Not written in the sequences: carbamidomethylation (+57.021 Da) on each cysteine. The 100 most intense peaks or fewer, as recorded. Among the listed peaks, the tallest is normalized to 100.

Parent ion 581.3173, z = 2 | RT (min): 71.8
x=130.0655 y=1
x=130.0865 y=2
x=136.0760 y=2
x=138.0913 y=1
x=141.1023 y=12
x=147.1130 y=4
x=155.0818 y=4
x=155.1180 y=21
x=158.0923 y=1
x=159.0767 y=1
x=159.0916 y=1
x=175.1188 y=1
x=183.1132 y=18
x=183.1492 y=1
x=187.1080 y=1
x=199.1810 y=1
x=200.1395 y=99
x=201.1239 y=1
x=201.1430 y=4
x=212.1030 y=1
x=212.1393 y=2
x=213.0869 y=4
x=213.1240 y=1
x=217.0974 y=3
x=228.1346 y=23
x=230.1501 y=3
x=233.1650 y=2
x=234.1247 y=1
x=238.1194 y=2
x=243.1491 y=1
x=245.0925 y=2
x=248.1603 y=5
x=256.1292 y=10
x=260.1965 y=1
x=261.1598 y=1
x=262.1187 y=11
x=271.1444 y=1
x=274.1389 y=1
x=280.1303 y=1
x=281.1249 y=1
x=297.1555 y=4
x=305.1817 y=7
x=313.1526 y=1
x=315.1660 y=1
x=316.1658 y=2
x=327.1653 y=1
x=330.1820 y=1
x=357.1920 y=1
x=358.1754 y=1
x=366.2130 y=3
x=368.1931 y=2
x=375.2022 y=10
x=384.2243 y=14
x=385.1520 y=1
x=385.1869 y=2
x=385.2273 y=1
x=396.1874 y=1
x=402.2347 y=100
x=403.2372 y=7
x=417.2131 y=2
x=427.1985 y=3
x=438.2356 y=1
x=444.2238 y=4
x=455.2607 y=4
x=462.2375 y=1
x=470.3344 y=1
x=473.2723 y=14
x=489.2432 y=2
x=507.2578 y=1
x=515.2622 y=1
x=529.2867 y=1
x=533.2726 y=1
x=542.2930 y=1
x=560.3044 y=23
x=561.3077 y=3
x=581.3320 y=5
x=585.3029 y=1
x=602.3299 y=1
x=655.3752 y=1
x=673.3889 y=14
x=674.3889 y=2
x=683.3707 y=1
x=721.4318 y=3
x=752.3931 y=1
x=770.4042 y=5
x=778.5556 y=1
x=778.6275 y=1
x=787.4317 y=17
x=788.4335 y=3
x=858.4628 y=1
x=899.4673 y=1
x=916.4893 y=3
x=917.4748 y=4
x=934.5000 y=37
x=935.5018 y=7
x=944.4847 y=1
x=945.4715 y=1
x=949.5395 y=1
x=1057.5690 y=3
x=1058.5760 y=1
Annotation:
402.2347	y4
200.1395	a2
934.5000	y9
228.1346	b2
560.3044	y6
183.1132	internal LS-H2O
787.4317	y8
473.2723	y5
673.3889	y7
384.2243	y4-H2O
262.1187	internal FN
256.1292	internal SAP
375.2022	b3
935.5018	y9 M+1
305.1817	y3
403.2372	y4 M+1
248.1603	y2
770.4042	y8-NH3
147.1130	y1
297.1555	internal NLS-H2O
455.2607	y5-H2O
917.4748	y9-NH3
201.1430	a2 M+1
155.0818	internal PG
788.4335	y8 M+1
230.1501	y2-H2O
916.4893	y9-H2O
561.3077	y6 M+1
238.1194	internal SAP-H2O
130.0865	y1-NH3
233.1650	internal IF-CO
674.3889	y7 M+1
489.2432	b4
357.1920	b3-H2O
542.2930	y6-H2O
201.1239	internal LS
655.3752	y7-H2O
261.1598	internal IF
602.3299	b5
313.1526	internal SAPG
462.2375	internal FNLS
315.1660	internal NLS
358.1754	b3-NH3
385.2273	y4-H2O M+1
585.3029	b5-NH3
234.1247	internal FN-CO
327.1653	internal APGT
159.0767	internal SA
Shortlist:
* NIFNLSAPGTK	99%
Formula: C52H84N14O16
Matched intensity: 82%
Cleavages seen: 9 of 10
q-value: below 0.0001
Taxon: Cajanus cajan
Stretches of unproven order: N1-I2

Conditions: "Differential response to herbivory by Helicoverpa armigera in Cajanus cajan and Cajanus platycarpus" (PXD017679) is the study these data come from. The biological material was derived from Cajanus cajan. Digestion protease: trypsin. Spectra were acquired on Q Exactive HF.